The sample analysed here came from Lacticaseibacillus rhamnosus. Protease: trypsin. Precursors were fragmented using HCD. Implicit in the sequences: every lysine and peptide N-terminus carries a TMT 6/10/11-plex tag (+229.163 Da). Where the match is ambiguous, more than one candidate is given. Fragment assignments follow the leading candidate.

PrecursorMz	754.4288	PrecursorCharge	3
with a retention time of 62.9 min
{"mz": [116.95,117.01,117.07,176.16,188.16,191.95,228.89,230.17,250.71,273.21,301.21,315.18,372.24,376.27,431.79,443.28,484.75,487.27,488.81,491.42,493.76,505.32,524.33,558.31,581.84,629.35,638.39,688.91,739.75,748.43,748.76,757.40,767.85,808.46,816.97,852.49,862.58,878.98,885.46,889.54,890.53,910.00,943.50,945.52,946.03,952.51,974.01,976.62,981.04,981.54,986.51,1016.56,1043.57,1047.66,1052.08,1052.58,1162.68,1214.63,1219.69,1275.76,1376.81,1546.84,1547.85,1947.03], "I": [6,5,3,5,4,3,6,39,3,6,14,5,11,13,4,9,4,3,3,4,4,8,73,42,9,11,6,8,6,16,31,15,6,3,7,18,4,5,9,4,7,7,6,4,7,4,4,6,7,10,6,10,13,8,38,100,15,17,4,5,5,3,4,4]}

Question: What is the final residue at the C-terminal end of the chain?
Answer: Lysine, i.e. K.

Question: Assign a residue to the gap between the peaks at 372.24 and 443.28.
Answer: The interval measures 71.04 and matches alanine (A), residue mass 71.04.

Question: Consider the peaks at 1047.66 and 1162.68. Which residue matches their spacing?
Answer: Measured gap 115.02 versus residue mass 115.03: a match to aspartate (D).

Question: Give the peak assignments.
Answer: 376.27 y1 +K, 505.32 y2 +E, 862.58 y3 +K, 431.79 y3^2, 976.62 y4 +N, 488.81 y4^2, 1047.66 y5 +A, 524.33 y5^2, 1162.68 y6 +D, 581.84 y6^2, 1275.76 y7 +I, 638.39 y7^2, 1376.81 y8 +T, 688.91 y8^2, 816.97 y10^2 +QQ, 852.49 y11^2 +A, 910.00 y12^2 +D, 945.52 y13^2 +A, 981.04 y14^2 +A, 301.21 b1 +A, 372.24 b2 +A, 443.28 b3 +A, 558.31 b4 +D, 629.35 b5 +A, 757.40 b6 +Q, 885.46 b7 +Q, 986.51 b8 +T, 1214.63 b10 +ID, 878.98 b13^2 +ANK, 943.50 b14^2 +E, 808.46 y10-17^2, 273.21 a1, 748.43 precursor-18^3, 748.76 precursor-17^3, 230.17 cleaved tag, 946.03 y13^2 iso1, 981.54 y14^2 iso1

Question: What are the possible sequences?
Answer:
- AAADAQQTIDANKEK (prob. 99%)

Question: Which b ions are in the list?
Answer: b1, b2, b3, b4, b5, b6, b7, b8, b10, b13 and b14.

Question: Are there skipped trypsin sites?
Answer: 1, after K13.

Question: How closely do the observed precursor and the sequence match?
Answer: The computed m/z is 754.4283; the error is therefore +0.6 ppm.